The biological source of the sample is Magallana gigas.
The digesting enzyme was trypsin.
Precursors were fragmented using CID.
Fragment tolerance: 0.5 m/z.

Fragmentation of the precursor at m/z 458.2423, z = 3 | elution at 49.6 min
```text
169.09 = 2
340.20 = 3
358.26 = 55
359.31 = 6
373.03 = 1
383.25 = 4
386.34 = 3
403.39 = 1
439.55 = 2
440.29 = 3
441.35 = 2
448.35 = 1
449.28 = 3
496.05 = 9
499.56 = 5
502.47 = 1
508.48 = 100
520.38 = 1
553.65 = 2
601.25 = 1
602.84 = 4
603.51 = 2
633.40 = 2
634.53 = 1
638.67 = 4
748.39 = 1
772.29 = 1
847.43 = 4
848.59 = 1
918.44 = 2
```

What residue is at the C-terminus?
Lysine, written K.

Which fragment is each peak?
358.26 y4, 439.55 y8²⁺, 496.05 y9²⁺ +L, 602.84 y11²⁺ +VD, 638.67 y12²⁺ +A, 383.25 b4, 508.48 b9²⁺, 340.20 y4-H2O, 359.31 y4 iso1

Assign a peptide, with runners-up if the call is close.
PAVDLFEKDPGGK (99%)

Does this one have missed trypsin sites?
After K8; 1 in total.

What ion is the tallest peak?
m/z 508.48 is labelled b9²⁺, which refers to the first 9 residues (PAVDLFEKD), charge 2+.

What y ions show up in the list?
y4, y8, y9, y11 and y12.